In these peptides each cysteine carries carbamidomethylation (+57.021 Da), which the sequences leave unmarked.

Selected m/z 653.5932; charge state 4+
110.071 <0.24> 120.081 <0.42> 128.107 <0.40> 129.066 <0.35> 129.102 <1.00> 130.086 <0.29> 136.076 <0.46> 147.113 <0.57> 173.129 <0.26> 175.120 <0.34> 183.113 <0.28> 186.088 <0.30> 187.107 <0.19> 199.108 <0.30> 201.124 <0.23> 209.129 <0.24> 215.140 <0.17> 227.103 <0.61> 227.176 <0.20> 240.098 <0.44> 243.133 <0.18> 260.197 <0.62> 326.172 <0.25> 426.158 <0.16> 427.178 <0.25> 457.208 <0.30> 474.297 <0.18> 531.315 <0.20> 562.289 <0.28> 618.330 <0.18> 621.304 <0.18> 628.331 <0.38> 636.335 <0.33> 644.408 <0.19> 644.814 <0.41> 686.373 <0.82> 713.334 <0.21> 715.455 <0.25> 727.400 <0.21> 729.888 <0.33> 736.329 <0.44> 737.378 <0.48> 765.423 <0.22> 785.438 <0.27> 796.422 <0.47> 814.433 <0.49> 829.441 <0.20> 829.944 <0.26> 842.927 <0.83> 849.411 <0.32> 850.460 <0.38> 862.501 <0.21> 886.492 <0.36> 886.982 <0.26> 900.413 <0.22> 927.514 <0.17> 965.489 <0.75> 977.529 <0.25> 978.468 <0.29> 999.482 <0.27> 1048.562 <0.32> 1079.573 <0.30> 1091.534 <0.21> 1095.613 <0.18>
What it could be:
1. LKGDVDVSLPEVEGEMKVPDVDIK	0.90
PTMs: none | Precursor mass error: -1.0 ppm | Share of listed intensity explained: 36% | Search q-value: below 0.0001 | Species: Homo sapiens | Order not shown by the fragments: L1-D6, P10-E11, V12-K17, P19-D20, V21-D22
Labelled peaks: y1+ = 147.113 | y2+ = 260.197 | y4+ = 474.297 | y6+ = 686.373 | y7+ = 785.438 | y13++ = 729.888 | y15++ = 842.927 | y15+++ = 562.289 | b6+ = 628.331 | b7+ = 727.400 | b8+ = 814.433 | b9+ = 927.514 | y1-H2O+ = 129.102 | y1-NH3+ = 130.086 | b4-NH3++ = 199.108 | b8-H2O+ = 796.422 | b12-NH3++ = 618.330 | int. PEV = 326.172

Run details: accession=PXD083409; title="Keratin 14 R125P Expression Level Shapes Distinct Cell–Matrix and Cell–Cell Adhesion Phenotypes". This one is from Homo sapiens. Conditions of this sample: material: integrin adhesion complexes from keratinocytes; time: 72 h culture; extract: DTBP-crosslinked integrin adhesion complex isolation, in-gel trypsin digestion. The proteins had been digested by trypsin. The peptides were measured on Q Exactive HF.